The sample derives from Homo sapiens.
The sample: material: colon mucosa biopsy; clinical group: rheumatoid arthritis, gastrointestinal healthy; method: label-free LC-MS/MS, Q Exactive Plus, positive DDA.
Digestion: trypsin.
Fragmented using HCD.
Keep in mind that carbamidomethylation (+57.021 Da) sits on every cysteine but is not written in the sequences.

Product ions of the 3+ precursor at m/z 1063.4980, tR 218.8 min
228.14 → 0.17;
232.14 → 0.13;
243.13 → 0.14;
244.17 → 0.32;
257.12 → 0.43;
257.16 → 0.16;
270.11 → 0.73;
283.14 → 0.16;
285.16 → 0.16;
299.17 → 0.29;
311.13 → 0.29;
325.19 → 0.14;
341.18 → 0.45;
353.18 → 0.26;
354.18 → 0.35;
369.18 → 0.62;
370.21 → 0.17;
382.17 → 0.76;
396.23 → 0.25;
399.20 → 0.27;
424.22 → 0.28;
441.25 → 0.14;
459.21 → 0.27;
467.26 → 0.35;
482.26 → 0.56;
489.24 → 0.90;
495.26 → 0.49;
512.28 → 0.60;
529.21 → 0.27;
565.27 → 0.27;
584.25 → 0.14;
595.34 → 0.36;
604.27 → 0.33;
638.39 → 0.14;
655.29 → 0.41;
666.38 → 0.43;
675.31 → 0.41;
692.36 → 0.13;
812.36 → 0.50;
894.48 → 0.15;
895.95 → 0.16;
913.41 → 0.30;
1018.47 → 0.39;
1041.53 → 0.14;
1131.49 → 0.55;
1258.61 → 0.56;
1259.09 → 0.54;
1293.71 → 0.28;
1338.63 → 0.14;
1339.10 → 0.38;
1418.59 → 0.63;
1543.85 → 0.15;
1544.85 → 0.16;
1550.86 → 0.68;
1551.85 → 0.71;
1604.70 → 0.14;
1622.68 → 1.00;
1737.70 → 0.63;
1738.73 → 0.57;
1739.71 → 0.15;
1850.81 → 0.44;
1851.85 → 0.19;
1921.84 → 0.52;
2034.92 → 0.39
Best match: AAAANLCPGDVILAIDGFGTESMTHADAQDR isolated at M+1 - 0.90
Theoretical neutral mass: 3186.4710 Da; Intensity explained: 59%; Backbone bonds with an ion: 16 of 30; Measured neutral mass: 3187.472 Da (M+1 peak)
Assigned peaks:
y4	489.24
y5 +D	604.27
y6 +A	675.31
y7 +H	812.36
y8 +T	913.41
y10 +SM	1131.49
y13 +GTE	1418.59
y15 +GF	1622.68
y16 +D	1737.70
y17 +I	1850.81
y18 +A	1921.84
y19 +L	2034.92
y24++	1258.61
b4	285.16
b5 +N	399.20
b6 +L	512.28
y15-H2O	1604.70
b5-NH3	382.17
b6-NH3	495.26
b7-NH3	655.29
a4	257.16
internal-NL	228.14
internal-AAN	257.12
internal-PGD	270.11
internal-ANL	299.17
internal-PGDV	369.18
internal-AANL	370.21
internal-ANLC	459.21
internal-PGDVI	482.26
internal-PGDVIL	595.34